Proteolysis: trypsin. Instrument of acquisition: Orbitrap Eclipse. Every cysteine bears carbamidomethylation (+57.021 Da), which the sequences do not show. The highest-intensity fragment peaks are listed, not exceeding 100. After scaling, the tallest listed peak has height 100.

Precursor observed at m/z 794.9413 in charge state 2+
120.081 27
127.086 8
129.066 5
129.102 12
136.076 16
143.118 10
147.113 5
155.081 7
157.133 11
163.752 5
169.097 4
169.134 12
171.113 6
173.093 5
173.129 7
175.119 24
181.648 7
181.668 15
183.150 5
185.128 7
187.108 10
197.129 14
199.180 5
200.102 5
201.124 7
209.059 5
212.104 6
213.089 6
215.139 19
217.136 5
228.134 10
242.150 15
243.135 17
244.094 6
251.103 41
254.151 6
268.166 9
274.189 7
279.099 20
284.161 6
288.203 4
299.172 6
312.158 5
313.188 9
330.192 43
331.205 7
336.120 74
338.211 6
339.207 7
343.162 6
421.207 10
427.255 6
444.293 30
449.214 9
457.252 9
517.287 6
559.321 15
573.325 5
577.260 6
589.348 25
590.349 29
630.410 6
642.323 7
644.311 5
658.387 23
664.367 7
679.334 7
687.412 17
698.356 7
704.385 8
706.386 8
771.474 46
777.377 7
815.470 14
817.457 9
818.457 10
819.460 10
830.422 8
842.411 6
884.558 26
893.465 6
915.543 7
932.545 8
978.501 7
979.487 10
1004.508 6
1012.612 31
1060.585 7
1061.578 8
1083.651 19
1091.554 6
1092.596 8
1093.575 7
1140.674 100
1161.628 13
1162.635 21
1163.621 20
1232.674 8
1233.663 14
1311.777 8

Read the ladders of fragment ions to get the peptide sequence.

Converting the precursor at m/z 794.9413 (2+) to neutral mass gives 1587.868 Da.

Reading the y ions from the C-terminus, with water plus a proton (19.018) as the start:
y1 175.119: +156.101 = R
y2 274.189: +99.070 = V
y3 331.205: +57.016 = G
y4 444.293: +113.088 = L/I
y5 559.321: +115.028 = D
y6 658.387: +99.066 = V
y7 771.474: +113.087 = L/I
y8 884.558: +113.084 = L/I
y9 1012.612: +128.054 = Q
y10 1083.651: +71.039 = A
y11 1140.674: +57.023 = G
Intact peptide (MH+) less the final y ion: 448.20 = residues not identified by this step

Take a proton (1.007) as the start and read the b series from the N-terminus:
b2 279.099: +278.092 = maybe D + Y, or F + M, or M + M(+15.99); order not shown
b3 336.120: +57.021 = G
b(n) 577.260: +241.140 = maybe L/I + Q; order not shown

Joining the ladders at b 336.120 and y 1140.674: 113.09 = L/I

These singly charged ions give only part of the sequence: (278.092 Da)GLGAQLLVDLGVR. Any L could be I.

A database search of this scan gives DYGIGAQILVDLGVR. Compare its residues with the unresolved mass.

The gap of 278.092 is DY, calculated 278.090.
Peptide mass: 1587.862 Da (calculated).

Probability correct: 99%
Annotated peaks: 1140.67 -> y11, 336.12 -> b3, 771.47 -> y7, 251.10 -> a2, 1012.61 -> y9, 444.29 -> y4, 884.56 -> y8, 175.12 -> y1, 658.39 -> y6, 279.10 -> b2, 1083.65 -> y10, 136.08 -> imm(Y), 559.32 -> y5, 242.15 -> internal IGA, 228.13 -> internal GIG, 313.19 -> internal AQI, 331.21 -> y3, 274.19 -> y2, 299.17 -> internal GIGA, 577.26 -> b6